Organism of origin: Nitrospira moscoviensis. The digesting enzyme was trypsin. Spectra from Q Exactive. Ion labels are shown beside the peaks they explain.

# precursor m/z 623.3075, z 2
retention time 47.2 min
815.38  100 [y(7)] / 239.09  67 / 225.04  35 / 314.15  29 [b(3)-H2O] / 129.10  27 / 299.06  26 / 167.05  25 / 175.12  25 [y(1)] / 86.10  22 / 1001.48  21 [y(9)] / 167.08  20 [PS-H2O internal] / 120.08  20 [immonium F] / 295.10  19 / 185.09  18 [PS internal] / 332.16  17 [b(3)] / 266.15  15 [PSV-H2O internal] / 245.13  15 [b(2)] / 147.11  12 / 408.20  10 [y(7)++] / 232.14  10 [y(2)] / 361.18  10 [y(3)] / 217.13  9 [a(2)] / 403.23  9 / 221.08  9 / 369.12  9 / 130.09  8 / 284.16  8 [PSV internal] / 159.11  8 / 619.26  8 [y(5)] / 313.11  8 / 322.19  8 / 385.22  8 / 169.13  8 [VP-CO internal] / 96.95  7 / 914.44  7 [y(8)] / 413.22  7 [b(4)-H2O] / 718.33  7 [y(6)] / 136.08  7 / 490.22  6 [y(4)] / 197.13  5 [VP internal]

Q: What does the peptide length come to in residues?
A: Peptide length = 11 residues.

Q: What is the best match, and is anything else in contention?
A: FPSVPVEEEGR
Chance of being right: 99%